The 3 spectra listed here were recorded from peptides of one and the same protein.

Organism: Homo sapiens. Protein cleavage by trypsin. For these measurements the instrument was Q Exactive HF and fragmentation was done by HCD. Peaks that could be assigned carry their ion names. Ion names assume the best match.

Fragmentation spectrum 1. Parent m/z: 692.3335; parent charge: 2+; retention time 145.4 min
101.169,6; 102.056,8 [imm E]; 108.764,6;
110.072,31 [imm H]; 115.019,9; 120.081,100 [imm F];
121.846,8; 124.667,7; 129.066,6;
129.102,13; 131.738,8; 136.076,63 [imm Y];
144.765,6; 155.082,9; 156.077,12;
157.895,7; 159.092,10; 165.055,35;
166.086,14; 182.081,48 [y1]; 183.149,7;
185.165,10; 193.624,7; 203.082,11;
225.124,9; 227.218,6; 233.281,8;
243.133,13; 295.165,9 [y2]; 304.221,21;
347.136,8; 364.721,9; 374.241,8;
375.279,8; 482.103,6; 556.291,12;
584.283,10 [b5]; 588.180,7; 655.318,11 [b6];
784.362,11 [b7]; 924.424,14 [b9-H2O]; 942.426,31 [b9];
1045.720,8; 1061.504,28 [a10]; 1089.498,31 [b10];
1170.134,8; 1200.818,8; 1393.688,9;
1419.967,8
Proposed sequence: ALDFHAETGFIY, 0.99

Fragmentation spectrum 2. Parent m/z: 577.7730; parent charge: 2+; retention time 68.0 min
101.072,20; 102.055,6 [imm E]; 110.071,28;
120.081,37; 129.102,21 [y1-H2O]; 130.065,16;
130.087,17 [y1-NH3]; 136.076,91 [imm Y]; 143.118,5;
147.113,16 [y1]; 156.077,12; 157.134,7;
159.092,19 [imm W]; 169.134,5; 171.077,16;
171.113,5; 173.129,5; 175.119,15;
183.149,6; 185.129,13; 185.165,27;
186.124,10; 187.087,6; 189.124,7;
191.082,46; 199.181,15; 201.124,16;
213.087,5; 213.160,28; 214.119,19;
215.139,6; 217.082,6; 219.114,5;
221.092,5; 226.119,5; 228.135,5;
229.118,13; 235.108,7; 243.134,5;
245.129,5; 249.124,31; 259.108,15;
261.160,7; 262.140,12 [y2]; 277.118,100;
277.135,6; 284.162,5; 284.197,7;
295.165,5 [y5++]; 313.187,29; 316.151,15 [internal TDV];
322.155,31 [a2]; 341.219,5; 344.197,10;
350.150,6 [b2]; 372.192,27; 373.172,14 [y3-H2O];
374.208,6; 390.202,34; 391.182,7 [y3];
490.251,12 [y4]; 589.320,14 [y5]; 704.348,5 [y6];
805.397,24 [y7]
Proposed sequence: YWTDVVEDK, 0.99

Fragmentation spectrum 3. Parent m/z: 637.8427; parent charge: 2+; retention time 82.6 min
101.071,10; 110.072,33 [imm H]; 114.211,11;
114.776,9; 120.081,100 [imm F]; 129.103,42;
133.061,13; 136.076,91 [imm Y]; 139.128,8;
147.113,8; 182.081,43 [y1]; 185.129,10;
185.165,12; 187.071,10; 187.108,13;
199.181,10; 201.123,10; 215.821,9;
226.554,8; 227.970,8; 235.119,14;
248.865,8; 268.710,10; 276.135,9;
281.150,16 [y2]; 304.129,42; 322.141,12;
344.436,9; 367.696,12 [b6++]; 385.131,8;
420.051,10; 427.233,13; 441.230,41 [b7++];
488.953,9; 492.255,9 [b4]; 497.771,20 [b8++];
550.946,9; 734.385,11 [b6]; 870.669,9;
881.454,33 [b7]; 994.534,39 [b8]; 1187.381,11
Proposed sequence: KPEHELFLVY, 0.99

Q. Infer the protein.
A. Prolow-density lipoprotein receptor-related protein 1 (LRP1, Q07954).